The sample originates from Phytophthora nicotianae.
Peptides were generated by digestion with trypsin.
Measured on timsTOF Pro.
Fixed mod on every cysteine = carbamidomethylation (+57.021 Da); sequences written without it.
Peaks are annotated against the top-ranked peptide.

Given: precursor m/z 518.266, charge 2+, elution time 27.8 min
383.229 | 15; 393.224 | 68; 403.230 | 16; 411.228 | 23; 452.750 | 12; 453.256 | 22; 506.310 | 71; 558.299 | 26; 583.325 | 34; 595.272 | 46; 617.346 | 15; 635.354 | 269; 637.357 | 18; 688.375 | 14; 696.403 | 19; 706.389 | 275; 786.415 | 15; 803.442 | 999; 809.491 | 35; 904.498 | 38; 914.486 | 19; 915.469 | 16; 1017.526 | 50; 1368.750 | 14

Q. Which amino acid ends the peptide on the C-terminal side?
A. The residue is arginine (R).

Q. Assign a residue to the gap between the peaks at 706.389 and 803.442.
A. A gap of 97.053 fits proline (P), residue mass 97.053.

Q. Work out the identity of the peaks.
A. 803.44 is y7+, 706.39 is y6+, 635.35 is y5+, 506.31 is y4+, 393.22 is y3+, 904.50 is y8+, 411.23 is internal PAEI, 786.42 is y7-NH3+, 617.35 is y5-H2O+, 688.38 is y6-H2O+, 452.75 is y8++

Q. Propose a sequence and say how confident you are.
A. MTPAEIFAR
P(correct): 0.99

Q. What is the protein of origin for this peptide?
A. mitochondrial processing peptidase (L915_07832, W2GXQ1), residues 410 to 418 (other genes whose proteins hold it: 1).

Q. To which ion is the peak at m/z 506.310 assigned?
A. For m/z 506.310, the assignment is y4+: the last 4 residues (IFAR), charge 1+.

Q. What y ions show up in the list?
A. y3, y4, y5, y6, y7 and y8.